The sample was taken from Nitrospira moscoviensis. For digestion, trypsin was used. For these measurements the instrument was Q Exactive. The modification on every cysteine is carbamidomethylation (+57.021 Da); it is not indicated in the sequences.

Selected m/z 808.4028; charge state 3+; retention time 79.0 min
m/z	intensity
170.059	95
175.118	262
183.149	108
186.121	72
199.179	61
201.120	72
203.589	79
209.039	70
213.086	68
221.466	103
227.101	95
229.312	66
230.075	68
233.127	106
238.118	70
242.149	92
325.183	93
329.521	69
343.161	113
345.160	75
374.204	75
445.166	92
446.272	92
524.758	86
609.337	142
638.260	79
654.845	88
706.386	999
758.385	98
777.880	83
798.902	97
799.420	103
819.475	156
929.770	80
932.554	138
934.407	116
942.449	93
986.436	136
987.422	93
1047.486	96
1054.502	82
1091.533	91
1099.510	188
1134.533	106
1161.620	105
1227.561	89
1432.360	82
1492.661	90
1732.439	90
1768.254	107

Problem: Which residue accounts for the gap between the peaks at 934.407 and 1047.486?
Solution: Peak-to-peak difference 113.079; matches leucine or isoleucine (L/I), residue mass 113.084.

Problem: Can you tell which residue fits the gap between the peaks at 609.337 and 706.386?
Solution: Spacing 97.049 -> proline (P), residue mass 97.053.

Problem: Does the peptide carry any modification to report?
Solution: No modifications to list.

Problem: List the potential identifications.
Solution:
  FRMEQQNLSQNDLIPYLGTR (0.99)

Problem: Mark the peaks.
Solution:
ion	m/z
y1 +R	175.118
y4 +LGT	446.272
y5 +Y	609.337
y6 +P	706.386
y7 +I	819.475
y8 +L	932.554
y10 +ND	1161.620
b7	934.407
b8 +L	1047.486
b9 +S	1134.533
int. NDL	343.161
int. IPY	374.204
int. SQND	445.166

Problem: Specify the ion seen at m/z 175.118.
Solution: The signal at m/z 175.118 corresponds to y1, namely the last residue (R), charge 1+.

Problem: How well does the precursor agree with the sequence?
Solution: Computed m/z 808.4094, giving -8.1 ppm error.

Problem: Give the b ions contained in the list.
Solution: b7, b8 and b9.

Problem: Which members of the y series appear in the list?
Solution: y1, y4, y5, y6, y7, y8 and y10.